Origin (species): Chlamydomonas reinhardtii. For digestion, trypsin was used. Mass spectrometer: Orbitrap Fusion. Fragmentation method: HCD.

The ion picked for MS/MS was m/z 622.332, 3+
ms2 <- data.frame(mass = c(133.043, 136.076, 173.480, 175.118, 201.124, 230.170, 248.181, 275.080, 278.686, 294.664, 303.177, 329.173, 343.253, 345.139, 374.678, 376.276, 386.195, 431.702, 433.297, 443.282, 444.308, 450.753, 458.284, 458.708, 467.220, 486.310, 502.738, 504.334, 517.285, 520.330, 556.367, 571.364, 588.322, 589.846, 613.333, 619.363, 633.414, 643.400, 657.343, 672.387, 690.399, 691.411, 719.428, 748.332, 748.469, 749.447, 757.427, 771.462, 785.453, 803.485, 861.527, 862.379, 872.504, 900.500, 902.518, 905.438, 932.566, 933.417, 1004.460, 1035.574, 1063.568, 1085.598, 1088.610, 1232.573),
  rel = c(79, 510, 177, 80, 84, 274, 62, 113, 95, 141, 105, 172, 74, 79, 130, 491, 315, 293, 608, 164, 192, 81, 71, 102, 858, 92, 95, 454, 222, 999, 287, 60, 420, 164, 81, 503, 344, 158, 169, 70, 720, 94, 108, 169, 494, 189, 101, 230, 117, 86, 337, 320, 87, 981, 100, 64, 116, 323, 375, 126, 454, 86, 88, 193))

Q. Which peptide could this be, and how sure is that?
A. {"[TMT6plex]-TADAC[Carbamidomethyl]NAALDLSGK[TMT6plex]": 0.99}

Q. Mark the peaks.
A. {"133.04": "immonium C(cam)", "230.17": "intact tag", "376.28": "y1", "433.30": "y2", "517.29": "b3", "520.33": "y3", "588.32": "b4", "633.41": "y4", "861.53": "y6", "862.38": "b6", "905.44": "a7", "932.57": "y7", "933.42": "b7", "1004.46": "b8", "1232.57": "b10"}

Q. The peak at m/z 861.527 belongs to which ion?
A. m/z 861.527, ion y6, the last 6 residues (LDLSGK), charge 1+.

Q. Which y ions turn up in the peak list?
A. y1, y2, y3, y4, y6 and y7.